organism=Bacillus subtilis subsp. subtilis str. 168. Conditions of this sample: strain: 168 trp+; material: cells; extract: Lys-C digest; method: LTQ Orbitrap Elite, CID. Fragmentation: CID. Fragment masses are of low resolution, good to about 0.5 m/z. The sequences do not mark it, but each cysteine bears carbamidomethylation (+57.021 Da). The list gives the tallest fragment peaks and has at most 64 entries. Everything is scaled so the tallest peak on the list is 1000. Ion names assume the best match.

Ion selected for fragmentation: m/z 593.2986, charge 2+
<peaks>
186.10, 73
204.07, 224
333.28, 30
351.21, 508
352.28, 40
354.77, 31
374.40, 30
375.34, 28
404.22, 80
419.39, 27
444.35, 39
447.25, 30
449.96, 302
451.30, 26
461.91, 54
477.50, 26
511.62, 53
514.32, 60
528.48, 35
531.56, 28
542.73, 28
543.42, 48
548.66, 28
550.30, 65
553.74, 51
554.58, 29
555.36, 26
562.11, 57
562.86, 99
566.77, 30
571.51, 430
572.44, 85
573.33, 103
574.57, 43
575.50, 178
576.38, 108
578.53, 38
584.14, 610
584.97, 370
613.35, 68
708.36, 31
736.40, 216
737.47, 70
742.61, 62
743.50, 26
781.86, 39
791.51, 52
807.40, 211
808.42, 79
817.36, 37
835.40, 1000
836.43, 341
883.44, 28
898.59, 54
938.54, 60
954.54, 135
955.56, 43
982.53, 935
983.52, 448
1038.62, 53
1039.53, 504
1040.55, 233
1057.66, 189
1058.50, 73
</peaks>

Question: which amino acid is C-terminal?
Lysine, written K.

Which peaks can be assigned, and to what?
y2 +GK (204.07), y3 +F (351.21), y5 +YV (613.35), y7 +RE (898.59), y7++ (449.96), y8++ +E (514.32), b4 (444.35), b5 +E (573.33), b6 +Y (736.40), b7 +V (835.40), b8 +F (982.53), b9 +G (1039.53), y2-H2O (186.10), y3-H2O (333.28), b7-H2O (817.36), a6 (708.36), a7 (807.40), a8 (954.54), precursor-H2O++ (584.14), y3 iso1 (352.28), b6 iso1 (737.47), b7 iso1 (836.43), b8 iso1 (983.52), b9 iso1 (1040.55)

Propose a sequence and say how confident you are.
TGEREYVFGK - secure

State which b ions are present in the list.
b4, b5, b6, b7, b8 and b9.